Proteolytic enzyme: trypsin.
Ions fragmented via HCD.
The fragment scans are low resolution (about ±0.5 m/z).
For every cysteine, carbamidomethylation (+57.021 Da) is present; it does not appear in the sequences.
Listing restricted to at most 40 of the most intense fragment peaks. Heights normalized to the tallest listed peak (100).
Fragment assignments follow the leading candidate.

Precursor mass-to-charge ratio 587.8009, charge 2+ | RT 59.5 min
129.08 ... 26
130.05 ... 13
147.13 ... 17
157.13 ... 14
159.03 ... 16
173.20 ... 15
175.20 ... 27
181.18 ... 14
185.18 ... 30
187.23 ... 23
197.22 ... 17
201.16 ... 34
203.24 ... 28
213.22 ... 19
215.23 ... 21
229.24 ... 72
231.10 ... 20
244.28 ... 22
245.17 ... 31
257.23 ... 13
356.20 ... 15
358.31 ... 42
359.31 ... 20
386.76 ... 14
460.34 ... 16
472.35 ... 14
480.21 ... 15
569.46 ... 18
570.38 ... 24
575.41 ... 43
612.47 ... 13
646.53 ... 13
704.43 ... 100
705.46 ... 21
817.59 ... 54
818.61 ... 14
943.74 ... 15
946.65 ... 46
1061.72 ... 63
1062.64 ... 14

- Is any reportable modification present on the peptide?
  Negative.

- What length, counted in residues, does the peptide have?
  A total of 10 residues.

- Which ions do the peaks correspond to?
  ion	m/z
y1-H2O	157.13
y1	175.20
a2	201.16
b2	229.24
b3	358.31
y3	359.31
y4	460.34
y5	575.41
y6	704.43
y6 13C	705.46
y7	817.59
y7 13C	818.61
y8	946.65
y9	1061.72
y9 13C	1062.64

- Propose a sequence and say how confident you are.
  IDELEDTLAR
How sure: almost certain, 99%

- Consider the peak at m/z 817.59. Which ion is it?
  What appears at m/z 817.59 is y7, namely the last 7 residues (LEDTLAR), charge 1+.

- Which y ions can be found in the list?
  y1, y3, y4, y5, y6, y7, y8 and y9.